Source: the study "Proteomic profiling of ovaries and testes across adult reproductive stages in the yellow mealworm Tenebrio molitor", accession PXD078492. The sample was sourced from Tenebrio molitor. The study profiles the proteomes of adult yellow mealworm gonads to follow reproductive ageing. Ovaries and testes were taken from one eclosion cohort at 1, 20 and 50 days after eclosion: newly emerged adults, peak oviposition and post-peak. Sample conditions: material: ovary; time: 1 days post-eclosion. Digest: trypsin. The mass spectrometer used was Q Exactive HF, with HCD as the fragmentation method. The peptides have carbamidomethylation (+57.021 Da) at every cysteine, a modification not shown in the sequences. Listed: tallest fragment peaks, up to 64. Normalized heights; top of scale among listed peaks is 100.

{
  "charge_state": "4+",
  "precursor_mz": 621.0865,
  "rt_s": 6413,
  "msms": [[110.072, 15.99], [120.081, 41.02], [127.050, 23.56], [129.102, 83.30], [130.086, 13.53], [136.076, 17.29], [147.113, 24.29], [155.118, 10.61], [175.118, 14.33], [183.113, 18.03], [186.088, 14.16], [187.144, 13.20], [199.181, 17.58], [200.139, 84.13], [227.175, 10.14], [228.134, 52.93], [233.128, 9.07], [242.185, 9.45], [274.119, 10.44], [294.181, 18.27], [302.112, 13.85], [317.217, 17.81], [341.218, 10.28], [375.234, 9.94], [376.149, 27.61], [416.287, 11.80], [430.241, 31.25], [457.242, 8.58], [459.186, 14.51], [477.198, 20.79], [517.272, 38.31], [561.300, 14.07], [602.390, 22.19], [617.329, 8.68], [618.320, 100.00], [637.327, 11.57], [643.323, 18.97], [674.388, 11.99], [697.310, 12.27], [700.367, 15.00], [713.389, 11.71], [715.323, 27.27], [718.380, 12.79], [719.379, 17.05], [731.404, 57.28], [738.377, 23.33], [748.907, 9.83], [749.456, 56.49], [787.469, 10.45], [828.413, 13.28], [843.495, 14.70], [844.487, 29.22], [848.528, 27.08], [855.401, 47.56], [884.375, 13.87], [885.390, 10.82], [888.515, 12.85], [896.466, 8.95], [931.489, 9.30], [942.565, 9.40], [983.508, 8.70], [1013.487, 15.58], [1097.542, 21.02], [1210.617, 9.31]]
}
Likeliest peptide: KIPYDTVNLNLINKPDWYFK
Confidence: firm, 99%
PTMs: none
Calculated mass: 2480.3104 Da
Share of listed intensity explained: 32%
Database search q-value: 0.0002
Protein match: 2-(3-amino-3-carboxypropyl)histidine synthase subunit 1 (GEV33_009815, A0A8J6L7H7)
Residues: 2483-2502
Protein's organism: Tenebrio molitor
Peak assignments:
- 120.081: imm(F)
- 129.102: y1-H2O
- 130.086: y1-NH3
- 136.076: imm(Y)
- 147.113: y1
- 242.185: b2
- 294.181: y2
- 341.218: int(LNL)
- 376.149: int(PYD)
- 457.242: y3
- 477.198: int(PYDT)
- 617.329: b5
- 643.323: y4
- 700.367: b6-H2O
- 718.380: b6
- 719.379: y11 2+
- 855.401: y6
- 931.489: b8
- 983.508: y7
- 1097.542: y8
- 1210.617: y9
Another precursor seems to contribute: NISVNDDGSILITSPTGR/3 at m/z 620.32, with y1 175.118, b2 228.134, y4 430.241, y5 517.272, y6 618.320, y7 731.404, y8 844.487